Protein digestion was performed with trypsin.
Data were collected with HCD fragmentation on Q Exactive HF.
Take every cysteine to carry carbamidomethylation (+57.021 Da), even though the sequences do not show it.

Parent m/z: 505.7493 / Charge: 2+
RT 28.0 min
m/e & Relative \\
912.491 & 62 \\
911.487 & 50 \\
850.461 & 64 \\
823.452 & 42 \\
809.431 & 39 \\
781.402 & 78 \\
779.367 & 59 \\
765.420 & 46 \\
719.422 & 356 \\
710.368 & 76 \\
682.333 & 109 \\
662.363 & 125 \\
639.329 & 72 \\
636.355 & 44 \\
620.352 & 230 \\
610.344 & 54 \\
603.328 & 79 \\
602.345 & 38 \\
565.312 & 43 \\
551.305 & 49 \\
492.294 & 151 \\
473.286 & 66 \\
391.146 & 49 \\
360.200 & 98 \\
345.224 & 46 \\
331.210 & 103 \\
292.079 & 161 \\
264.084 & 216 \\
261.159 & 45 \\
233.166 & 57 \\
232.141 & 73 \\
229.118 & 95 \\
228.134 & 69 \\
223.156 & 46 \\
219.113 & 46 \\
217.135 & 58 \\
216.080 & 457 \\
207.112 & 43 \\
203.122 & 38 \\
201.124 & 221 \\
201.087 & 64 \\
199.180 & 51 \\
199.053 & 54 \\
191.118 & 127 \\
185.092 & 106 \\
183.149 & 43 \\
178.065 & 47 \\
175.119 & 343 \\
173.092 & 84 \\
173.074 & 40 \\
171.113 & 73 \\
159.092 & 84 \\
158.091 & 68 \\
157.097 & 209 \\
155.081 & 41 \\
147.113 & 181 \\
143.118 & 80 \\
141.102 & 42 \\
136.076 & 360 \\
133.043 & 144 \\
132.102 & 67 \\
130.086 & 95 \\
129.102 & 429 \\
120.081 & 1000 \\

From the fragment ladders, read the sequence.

The precursor m/z of 505.7493 at charge 2+ translates to a neutral mass of 1009.484 Da.

Stepping through the y ions from the C-terminus, beginning from water plus a proton (19.018):
y1 175.119: +156.101 = R
y2 232.141: +57.022 = G
y3 345.224: +113.083 = L/I
y4 492.294: +147.070 = F
y5 620.352: +128.058 = Q
y6 719.422: +99.070 = V
y7 850.461: +131.039 = M
Taking the last y ion from MH+ leaves 160.03 = C(+57.02)

Series: b; read from: N-terminus; start: a proton (1.007):
b2 292.079: +291.072 = possibly C(+57.02) + M
b3 391.146: +99.067 = V
b? 779.367: +388.221 = residues not identified by this step
MH+ less water exceeds the last b ion by 213.11, corresponding to possibly G + R, or N + V

CMVQFIGR, calculated mass 1009.484 Da, is the peptide that was matched. These steps cannot tell L from I.

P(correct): 99%
Marked peaks:
mz,ion
175.119,y1
232.141,y2
345.224,y3
492.294,y4
620.352,y5
719.422,y6
850.461,y7
292.079,b2
391.146,b3
779.367,b6
158.091,y1-NH3
603.328,y5-NH3
133.043,a1
264.084,a2
120.081,imm. F